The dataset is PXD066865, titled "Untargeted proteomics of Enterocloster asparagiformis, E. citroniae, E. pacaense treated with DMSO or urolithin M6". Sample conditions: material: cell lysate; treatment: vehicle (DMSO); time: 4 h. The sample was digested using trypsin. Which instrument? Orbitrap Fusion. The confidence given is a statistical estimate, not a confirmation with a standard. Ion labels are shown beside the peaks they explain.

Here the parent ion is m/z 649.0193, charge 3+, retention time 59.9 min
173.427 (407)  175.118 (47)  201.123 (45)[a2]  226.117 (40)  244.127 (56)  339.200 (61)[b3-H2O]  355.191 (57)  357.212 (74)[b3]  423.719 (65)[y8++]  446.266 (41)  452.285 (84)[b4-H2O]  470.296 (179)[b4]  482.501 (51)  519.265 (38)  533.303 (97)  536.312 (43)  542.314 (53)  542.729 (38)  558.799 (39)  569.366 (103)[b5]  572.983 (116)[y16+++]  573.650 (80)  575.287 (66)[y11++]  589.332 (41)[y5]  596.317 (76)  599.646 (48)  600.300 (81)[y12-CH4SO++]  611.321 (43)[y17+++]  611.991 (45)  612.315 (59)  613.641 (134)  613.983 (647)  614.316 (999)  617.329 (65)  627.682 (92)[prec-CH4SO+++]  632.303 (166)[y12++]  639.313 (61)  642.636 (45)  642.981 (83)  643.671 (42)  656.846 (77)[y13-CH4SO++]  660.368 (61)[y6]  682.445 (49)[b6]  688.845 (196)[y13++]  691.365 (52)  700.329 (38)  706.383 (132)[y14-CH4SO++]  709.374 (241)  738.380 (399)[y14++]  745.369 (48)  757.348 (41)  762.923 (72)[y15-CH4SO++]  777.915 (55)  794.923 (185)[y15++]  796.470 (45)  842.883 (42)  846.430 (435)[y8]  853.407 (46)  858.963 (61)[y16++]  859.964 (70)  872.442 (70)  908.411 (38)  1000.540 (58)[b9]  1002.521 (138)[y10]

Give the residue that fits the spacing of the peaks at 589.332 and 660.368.
Peak-to-peak difference 71.036; matches alanine (A), residue mass 71.037.

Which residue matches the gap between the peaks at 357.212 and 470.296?
Peak-to-peak difference 113.084; matches leucine or isoleucine (L/I), residue mass 113.084.

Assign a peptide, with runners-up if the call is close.
* LDKIVINM[+15.9949]GVGEAKENAK (confidence 99%)